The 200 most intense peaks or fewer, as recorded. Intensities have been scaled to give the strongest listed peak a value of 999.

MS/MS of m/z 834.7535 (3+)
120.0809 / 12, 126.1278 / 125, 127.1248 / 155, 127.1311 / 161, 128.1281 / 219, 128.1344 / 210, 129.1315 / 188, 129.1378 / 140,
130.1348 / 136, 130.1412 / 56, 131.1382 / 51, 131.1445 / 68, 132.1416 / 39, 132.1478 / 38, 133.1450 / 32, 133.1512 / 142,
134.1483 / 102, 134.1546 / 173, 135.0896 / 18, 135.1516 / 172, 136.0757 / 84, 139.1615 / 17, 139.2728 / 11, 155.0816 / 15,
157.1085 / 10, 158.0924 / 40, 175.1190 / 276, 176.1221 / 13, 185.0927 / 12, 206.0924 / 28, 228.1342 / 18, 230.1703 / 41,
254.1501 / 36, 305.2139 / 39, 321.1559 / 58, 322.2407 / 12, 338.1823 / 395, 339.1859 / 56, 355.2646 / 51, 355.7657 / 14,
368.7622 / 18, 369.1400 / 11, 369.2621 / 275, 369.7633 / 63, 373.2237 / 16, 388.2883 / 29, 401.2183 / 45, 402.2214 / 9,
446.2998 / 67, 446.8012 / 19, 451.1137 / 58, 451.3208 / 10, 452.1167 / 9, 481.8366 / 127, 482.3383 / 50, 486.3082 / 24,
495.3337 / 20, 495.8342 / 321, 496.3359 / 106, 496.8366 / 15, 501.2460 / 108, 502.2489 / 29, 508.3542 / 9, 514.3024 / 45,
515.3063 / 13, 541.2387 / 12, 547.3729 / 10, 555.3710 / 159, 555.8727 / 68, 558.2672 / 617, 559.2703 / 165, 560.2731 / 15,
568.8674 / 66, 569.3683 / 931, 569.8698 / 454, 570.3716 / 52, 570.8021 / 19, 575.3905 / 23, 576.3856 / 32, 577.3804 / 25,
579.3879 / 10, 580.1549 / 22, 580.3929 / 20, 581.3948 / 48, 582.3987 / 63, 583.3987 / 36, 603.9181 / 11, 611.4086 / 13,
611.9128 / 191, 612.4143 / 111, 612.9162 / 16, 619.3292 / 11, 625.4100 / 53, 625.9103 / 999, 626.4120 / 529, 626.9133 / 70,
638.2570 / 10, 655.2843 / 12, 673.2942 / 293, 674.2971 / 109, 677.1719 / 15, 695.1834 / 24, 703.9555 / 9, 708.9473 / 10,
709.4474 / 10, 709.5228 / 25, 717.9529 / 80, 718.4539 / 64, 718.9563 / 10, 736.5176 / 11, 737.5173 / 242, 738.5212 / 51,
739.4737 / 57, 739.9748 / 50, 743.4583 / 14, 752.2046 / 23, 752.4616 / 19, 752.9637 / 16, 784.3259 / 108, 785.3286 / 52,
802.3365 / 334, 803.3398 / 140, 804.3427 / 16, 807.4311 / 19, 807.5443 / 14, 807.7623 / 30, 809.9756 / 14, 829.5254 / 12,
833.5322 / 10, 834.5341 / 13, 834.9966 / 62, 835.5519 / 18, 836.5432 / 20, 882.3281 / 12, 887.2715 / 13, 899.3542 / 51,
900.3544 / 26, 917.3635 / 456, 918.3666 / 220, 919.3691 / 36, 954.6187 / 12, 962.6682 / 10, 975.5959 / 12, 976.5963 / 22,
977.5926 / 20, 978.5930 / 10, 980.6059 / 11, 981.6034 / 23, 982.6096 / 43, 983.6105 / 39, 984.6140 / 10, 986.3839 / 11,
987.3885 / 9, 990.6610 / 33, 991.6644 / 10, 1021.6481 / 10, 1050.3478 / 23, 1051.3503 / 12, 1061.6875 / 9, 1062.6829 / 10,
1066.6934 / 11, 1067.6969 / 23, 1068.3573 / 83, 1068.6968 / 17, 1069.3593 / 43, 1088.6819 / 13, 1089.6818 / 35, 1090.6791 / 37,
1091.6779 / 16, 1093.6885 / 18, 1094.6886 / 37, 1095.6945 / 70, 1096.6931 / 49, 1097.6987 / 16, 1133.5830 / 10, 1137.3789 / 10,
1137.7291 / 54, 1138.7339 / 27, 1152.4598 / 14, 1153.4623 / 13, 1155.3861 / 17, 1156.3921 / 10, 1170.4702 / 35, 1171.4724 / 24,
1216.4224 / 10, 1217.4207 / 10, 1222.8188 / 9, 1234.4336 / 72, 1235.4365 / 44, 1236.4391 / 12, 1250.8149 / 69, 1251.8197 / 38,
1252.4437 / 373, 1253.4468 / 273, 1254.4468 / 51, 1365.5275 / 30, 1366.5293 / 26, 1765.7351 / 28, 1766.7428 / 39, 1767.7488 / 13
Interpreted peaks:
y1: 175.1190
y2: 338.1823
y3: 501.2460
y4: 558.2672
y5: 673.2942
y6: 802.3365
y7: 917.3635
y8: 1068.3573
y9: 1155.3861
y10: 1252.4437
y11: 1365.5275
y15: 1765.7351
b1: 737.5173
b1^2+: 369.2621
b3^2+: 446.2998
b4: 990.6610
b4^2+: 495.8342
b5: 1137.7291
b5^2+: 569.3683
b6: 1250.8149
b6^2+: 625.9103
b8^2+: 717.9529
y1-H2O: 157.1085
y1-NH3: 158.0924
y2-NH3: 321.1559
y4-NH3: 541.2387
y5-H2O: 655.2843
y6-H2O: 784.3259
y7-H2O: 899.3542
y8-H2O: 1050.3478
y9-H2O: 1137.3789
y10-H2O: 1234.4336
b8-H2O^2+: 708.9473
a1: 709.5228
a4: 962.6682
a6: 1222.8188
internal PG: 155.0816
internal PS: 185.0927
internal PGV: 254.1501
internal PGVF: 401.2183
internal PSC(triox)D: 451.1137
internal PGVFI: 514.3024
internal PSC(triox)DE: 580.1549
internal PSC(triox)DED: 695.1834
imm(F): 120.0809
imm(Y): 136.0757
tag ion: 305.2139
reporter: 126.1278
reporter: 127.1248
reporter: 127.1311
reporter: 128.1281
reporter: 128.1344
reporter: 129.1315
reporter: 129.1378
reporter: 130.1348
reporter: 130.1412
reporter: 131.1382
reporter: 131.1445
reporter: 132.1416
reporter: 132.1478
reporter: 133.1450
reporter: 133.1512
reporter: 134.1483
reporter: 134.1546
reporter: 135.1516
y1 isotope: 176.1221
y2 isotope: 339.1859
b1^2+ isotope: 369.7633
internal PGVF isotope: 402.2214
b3^2+ isotope: 446.8012
internal PSC(triox)D isotope: 452.1167
b4^2+ isotope: 496.3359
b4^2+ 2nd isotope: 496.8366
y3 isotope: 502.2489
internal PGVFI isotope: 515.3063
y4 isotope: 559.2703
y4 2nd isotope: 560.2731
b5^2+ isotope: 569.8698
b5^2+ 2nd isotope: 570.3716
b6^2+ isotope: 626.4120
b6^2+ 2nd isotope: 626.9133
y5 isotope: 674.2971
b8-H2O^2+ isotope: 709.4474
b8^2+ isotope: 718.4539
b8^2+ 2nd isotope: 718.9563
b1 isotope: 738.5212
y6-H2O isotope: 785.3286
y6 isotope: 803.3398
y6 2nd isotope: 804.3427
y7-H2O isotope: 900.3544
y7 isotope: 918.3666
y7 2nd isotope: 919.3691
b4 isotope: 991.6644
y8-H2O isotope: 1051.3503
y8 isotope: 1069.3593
b5 isotope: 1138.7339
y9 isotope: 1156.3921
y10-H2O isotope: 1235.4365
y10-H2O 2nd isotope: 1236.4391
b6 isotope: 1251.8197
y10 isotope: 1253.4468
y10 2nd isotope: 1254.4468
y11 isotope: 1366.5293
y15 isotope: 1766.7428
y15 2nd isotope: 1767.7488
Best candidate: (tmtpro)-K(tmtpro)PGVFIPSC(triox)DEDGYYR
Confidence: 90%
Mods: a TMTpro tag on the N-terminus, a TMTpro tag on K1 and trioxidation on C9; Elemental formula: C99[13C]14H170N22[15N]4O35S; Precursor error: -0.3 ppm; From protein: Testican-2 (Spock2, Q9ER58); Residues: 328-343; Species: Mus musculus

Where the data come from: Organism: Mus musculus. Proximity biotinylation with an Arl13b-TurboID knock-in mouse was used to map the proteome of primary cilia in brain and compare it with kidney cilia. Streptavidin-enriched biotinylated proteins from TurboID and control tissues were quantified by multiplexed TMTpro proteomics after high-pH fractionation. Recorded for this sample: extract: streptavidin-enriched biotinylated proteins; fraction: fraction 5. For digestion, trypsin was used. The spectra were recorded with HCD fragmentation.